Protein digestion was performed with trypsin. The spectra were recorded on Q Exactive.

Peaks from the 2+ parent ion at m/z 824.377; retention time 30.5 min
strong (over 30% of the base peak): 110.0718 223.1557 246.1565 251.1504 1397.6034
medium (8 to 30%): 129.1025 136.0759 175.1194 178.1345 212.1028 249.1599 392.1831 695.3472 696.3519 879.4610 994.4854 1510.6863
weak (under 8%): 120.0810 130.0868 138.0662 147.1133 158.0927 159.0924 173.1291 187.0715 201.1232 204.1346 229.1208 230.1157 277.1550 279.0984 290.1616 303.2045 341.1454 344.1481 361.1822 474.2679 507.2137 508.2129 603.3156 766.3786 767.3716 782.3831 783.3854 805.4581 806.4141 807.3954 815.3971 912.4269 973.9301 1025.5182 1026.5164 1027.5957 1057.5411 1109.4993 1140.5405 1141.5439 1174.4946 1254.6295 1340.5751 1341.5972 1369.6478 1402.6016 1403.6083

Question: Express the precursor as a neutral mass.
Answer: 1646.739 Da, i.e. (m/z − 1.00728) × 2.

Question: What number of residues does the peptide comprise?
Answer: Length: 14 residues.

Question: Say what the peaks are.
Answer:
| m/z | ion |
|---|---|
| 110.0718 | immonium H |
| 136.0759 | immonium Y |
| 158.0927 | y_1-NH3 |
| 175.1194 | y_1 |
| 187.0715 | internal DA |
| 201.1232 | internal DL-CO |
| 223.1557 | a_2 |
| 229.1208 | internal DL |
| 246.1565 | y_2 |
| 249.1599 | internal LY-CO |
| 251.1504 | b_2 |
| 277.1550 | internal LY |
| 290.1616 | b_3-H2O |
| 344.1481 | internal DDL |
| 361.1822 | y_3 |
| 392.1831 | internal DLY |
| 474.2679 | y_4 |
| 603.3156 | y_5 |
| 766.3786 | y_6 |
| 879.4610 | y_7 |
| 994.4854 | y_8 |
| 1109.4993 | y_9 |
| 1174.4946 | b_10 |
| 1340.5751 | y_11 |
| 1397.6034 | y_12 |
| 1402.6016 | b_12 |
| 1403.6083 | b_12 isotope |
| 1510.6863 | y_13 |

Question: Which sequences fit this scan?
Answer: HIGGC(+71.04)DDLYELDAR - confident

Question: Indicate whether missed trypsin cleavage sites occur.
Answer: None present.